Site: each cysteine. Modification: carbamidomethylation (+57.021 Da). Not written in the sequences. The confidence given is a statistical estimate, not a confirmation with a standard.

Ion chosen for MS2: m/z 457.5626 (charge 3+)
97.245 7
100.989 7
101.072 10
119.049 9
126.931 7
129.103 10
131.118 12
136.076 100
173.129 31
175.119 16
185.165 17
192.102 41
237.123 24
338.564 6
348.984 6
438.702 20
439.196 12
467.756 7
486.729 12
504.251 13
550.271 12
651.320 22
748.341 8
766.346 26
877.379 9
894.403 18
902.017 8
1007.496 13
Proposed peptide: YTVLQDTCSKR
ID confidence: 0.99
Modifications: only the fixed ones
Molecular formula: C57H95N17O20S
Theoretical neutral mass: 1369.6660 Da
Precursor error: -0.0 ppm
Backbone bonds with an ion: 6 of 10
Observed mass: 1369.666 Da
Residues the ladder does not order: Y1-V3, C8-K10
Peak identities: {"imm. Q": 101.072, "imm. Y": 136.076, "y1": 175.119, "a2": 237.123, "y7-H2O++": 438.702, "y7-NH3++": 439.196, "y8++": 504.251, "y4": 550.271, "y5": 651.320, "y6-H2O": 748.341, "y6": 766.346, "y7-NH3": 877.379, "y7": 894.403, "y8": 1007.496}

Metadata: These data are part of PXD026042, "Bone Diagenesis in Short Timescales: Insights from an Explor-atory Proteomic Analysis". The sample originates from Rattus rattus. The protein sample was treated with trypsin for digestion. Instrument: Q Exactive HF.